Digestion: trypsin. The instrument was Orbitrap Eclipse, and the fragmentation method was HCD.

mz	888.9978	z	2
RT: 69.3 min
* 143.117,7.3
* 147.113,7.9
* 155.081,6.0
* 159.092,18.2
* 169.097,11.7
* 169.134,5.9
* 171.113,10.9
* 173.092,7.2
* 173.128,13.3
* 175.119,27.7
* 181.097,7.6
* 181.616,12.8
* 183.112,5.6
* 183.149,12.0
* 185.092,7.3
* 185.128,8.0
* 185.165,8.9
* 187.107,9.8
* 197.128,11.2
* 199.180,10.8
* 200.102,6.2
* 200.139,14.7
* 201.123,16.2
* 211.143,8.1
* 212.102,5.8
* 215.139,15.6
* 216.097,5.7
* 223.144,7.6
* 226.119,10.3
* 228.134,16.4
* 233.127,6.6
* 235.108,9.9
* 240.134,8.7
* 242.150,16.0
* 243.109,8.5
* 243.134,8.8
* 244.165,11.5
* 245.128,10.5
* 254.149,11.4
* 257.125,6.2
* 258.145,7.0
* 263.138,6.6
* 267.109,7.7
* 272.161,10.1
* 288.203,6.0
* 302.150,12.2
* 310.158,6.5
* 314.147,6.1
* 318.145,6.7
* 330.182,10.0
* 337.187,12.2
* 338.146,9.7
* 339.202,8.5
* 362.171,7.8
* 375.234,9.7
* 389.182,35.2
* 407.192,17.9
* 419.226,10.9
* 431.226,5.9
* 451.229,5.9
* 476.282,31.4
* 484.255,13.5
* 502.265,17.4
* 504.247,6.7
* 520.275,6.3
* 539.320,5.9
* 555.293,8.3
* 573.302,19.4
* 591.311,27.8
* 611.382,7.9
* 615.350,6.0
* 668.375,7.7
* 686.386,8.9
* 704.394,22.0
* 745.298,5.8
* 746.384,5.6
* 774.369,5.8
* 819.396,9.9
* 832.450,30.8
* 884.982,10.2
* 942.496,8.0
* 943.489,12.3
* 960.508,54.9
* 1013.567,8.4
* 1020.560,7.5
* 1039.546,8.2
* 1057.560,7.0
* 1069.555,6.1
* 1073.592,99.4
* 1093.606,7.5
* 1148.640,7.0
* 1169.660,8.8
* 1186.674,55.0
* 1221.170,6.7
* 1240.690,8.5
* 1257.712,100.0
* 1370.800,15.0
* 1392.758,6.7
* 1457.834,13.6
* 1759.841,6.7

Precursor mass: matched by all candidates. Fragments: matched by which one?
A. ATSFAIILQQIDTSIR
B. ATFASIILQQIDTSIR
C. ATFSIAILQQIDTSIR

Option C, ATFSIAILQQIDTSIR.

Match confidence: almost certain, 99%
Interpreted peaks: 155.08 is b2-H2O; 173.09 is b2; 173.13 is int. SI-CO; 175.12 is y1; 183.11 is int. SI-H2O; 185.13 is int. IA; 201.12 is int. SI; 235.11 is int. FS; 242.15 is int. LQ; 254.15 is int. SIA-H2O; 257.13 is int. QQ; 272.16 is int. SIA; 288.20 is y2; 302.15 is b3-H2O; 375.23 is y3; 389.18 is b4-H2O; 407.19 is b4; 419.23 is int. FSIA; 476.28 is y4; 502.27 is b5-H2O; 520.28 is b5; 573.30 is b6-H2O; 591.31 is b6; 686.39 is b7-H2O; 704.39 is b7; 832.45 is y7; 942.50 is y8-H2O; 943.49 is y8-NH3; 960.51 is y8; 1073.59 is b10; 1169.66 is b11-NH3; 1186.67 is b11; 1240.69 is y11-NH3; 1257.71 is y11; 1370.80 is y12; 1457.83 is y13